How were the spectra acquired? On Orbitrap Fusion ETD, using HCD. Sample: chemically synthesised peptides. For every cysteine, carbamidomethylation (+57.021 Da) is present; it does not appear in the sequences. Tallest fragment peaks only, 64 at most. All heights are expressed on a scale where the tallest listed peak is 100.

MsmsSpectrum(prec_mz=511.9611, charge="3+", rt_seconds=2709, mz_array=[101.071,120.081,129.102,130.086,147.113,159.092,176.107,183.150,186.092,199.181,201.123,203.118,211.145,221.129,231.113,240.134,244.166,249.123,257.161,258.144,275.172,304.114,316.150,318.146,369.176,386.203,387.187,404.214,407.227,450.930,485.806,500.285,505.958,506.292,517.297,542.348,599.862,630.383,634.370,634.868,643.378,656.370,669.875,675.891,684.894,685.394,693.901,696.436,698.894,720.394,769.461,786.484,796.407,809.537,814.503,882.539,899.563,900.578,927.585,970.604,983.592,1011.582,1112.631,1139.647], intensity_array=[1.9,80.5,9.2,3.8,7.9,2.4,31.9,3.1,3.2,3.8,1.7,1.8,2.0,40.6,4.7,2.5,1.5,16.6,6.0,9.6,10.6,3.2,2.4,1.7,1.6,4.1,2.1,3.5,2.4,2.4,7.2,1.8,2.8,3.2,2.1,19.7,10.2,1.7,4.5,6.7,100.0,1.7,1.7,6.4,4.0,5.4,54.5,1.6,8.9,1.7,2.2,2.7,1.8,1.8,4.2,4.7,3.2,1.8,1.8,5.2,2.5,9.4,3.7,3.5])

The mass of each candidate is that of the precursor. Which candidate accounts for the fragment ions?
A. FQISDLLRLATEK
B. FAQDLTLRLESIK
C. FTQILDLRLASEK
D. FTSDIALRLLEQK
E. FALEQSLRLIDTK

Candidate D.

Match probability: 99%
Peak assignments:
  101.071 Q immonium
  120.081 F immonium
  129.102 y1-18
  130.086 y1-17
  147.113 y1
  221.129 a2
  231.113 b2-18
  249.123 b2
  257.161 y2-18
  258.144 y2-17
  275.172 y2
  304.114 int. TSD
  316.150 int. SDI
  318.146 b3-18
  386.203 y3-18
  387.187 y3-17
  404.214 y3
  485.806 y8^2+
  505.958 p-18^3+
  506.292 p-18^3+ isotope
  517.297 y4
  542.348 y9^2+
  599.862 y10^2+
  630.383 y5
  634.370 y11-18^2+
  634.868 y11-17^2+
  643.378 y11^2+
  684.894 y12-18^2+
  685.394 y12-18^2+ isotope
  693.901 y12^2+
  769.461 y6-17
  786.484 y6
  882.539 y7-17
  899.563 y7
  900.578 y7 isotope
  970.604 y8